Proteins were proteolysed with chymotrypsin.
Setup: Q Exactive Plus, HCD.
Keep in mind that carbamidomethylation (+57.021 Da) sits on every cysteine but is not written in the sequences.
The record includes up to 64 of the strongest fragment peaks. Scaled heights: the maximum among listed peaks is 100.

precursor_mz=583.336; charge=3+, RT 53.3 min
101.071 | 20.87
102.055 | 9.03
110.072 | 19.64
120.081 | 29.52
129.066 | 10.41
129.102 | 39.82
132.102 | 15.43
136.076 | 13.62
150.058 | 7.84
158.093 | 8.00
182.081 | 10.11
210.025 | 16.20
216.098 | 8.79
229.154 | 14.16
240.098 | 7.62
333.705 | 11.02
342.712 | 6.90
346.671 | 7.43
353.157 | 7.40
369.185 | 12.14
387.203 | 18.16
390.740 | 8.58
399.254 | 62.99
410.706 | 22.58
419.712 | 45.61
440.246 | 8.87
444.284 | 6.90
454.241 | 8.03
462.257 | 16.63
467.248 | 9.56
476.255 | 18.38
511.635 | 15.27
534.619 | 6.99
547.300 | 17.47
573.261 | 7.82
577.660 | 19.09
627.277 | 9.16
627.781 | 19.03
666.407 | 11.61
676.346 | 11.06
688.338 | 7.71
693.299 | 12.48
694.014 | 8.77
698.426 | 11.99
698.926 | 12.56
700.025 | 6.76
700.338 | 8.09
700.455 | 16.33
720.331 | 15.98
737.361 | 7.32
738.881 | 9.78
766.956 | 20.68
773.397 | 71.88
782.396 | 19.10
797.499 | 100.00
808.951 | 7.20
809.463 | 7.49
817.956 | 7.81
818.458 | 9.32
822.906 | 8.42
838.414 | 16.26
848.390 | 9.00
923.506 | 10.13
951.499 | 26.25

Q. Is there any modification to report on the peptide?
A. The answer is no.

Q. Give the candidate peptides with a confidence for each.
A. TNHIRDTLPGLRNKL, confident

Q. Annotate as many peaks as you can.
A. 110.072 (immonium H), 132.102 (y1), 216.098 (b2), 353.157 (b3), 369.185 (b6 2+), 390.740 (y7-NH3 2+), 399.254 (y7 2+), 410.706 (b7-H2O 2+), 419.712 (b7 2+), 467.248 (b8-H2O 2+), 476.255 (b8 2+), 511.635 (y13 3+), 577.660 (prec-NH3 3+), 666.407 (internal PGLRNK), 698.426 (y12 2+), 698.926 (y12 2+ M+1), 766.956 (y13 2+), 797.499 (y7), 808.951 (b14 2+), 838.414 (b7), 923.506 (a8), 951.499 (b8)